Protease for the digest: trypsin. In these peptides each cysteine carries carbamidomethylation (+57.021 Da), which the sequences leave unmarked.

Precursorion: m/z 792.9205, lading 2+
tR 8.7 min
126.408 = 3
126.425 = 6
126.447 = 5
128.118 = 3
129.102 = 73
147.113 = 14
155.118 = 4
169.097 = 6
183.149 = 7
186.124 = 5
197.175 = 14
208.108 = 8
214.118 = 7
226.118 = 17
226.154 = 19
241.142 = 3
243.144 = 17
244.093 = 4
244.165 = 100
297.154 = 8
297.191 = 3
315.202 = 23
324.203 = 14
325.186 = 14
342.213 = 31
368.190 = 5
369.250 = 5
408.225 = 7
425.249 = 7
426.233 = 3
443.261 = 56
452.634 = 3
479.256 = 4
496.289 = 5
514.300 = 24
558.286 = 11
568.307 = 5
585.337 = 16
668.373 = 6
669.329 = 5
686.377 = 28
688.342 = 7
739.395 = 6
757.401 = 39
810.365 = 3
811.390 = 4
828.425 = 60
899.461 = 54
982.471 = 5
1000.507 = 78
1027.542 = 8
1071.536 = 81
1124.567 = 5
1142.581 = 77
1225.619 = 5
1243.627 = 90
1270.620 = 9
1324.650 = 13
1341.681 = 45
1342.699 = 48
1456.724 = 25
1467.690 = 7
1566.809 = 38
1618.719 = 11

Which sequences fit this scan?
KNVTAATAAAQDGAAPK
Conf.: 0.99

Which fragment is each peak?
129.102 (y1-18); 147.113 (y1); 169.097 (internal AP); 186.124 (internal NV-28); 214.118 (internal NV); 226.118 (b2-17); 226.154 (y2-18); 243.144 (b2); 244.093 (internal QD); 244.165 (y2); 297.154 (internal GAAP); 297.191 (y3-18); 315.202 (y3); 324.203 (b3-18); 325.186 (b3-17); 342.213 (b3); 425.249 (b4-18); 426.233 (b4-17); 443.261 (b4); 496.289 (b5-18); 514.300 (b5); 558.286 (y6); 568.307 (b6-17); 585.337 (b6); 668.373 (b7-18); 669.329 (y7-17); 686.377 (b7); 739.395 (b8-18); 811.390 (y9-17); 828.425 (y9); 899.461 (y10); 1000.507 (y11); 1027.542 (b11); 1071.536 (y12); 1124.567 (b12-18); 1142.581 (b12); 1225.619 (y14-18); 1243.627 (y14); 1270.620 (b14); 1324.650 (b15-17); 1341.681 (b15); 1342.699 (y15); 1456.724 (y16)